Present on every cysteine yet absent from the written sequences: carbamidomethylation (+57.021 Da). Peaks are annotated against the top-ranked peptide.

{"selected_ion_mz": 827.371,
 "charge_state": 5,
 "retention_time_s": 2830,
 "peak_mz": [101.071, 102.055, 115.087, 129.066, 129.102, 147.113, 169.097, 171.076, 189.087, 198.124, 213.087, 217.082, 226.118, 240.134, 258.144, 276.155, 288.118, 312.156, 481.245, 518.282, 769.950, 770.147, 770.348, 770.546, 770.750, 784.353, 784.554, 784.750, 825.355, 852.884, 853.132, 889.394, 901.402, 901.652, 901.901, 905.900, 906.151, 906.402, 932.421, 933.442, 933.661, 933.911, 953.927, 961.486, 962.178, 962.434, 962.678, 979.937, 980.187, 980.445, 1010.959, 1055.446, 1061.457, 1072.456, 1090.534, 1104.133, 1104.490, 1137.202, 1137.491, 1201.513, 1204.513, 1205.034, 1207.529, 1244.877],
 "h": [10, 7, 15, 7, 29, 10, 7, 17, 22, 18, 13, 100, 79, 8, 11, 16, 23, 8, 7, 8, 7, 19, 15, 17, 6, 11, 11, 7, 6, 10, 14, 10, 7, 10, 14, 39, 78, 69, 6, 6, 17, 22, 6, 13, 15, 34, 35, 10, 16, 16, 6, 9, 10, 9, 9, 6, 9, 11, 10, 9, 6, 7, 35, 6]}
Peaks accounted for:
147.113: y1 +K
276.155: y2 +E
518.282: y4 +LE
961.486: y8
481.245: y8^2
1090.534: y9 +E
825.355: y14^2
889.394: y15^2 +K
1010.959: y17^2 +KD
1207.529: y30^3
769.950: y32^5 +PQ
217.082: b2 +TD
288.118: b3 +A
129.102: y1-H2O
258.144: y2-H2O
189.087: a2
312.156: internal PDV
101.071: imm. Q
102.055: imm. E
770.147: y32^5 M+1
770.348: y32^5 M+2
770.546: y32^5 M+3
Leading candidate: TDAPQPDVKEEEEEKEEEKDKGDEEEEGEEKLEEK
Posterior probability: 0.90
PTMs: none
Elemental formula: C169H266N42O78
Backbone bonds with an ion: 11 of 34
Stretches of unproven order: T1-D2, P4-Q5, P6-E18, K19-D20, G22-E26, G28-K31, L32-E33

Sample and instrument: Organism(s): Homo sapiens. Recorded for this sample: material: breast tumour tissue (FFPE) spiked with super-SILAC mix. Enzymatic digestion was performed using trypsin. MS/MS fragmentation: HCD.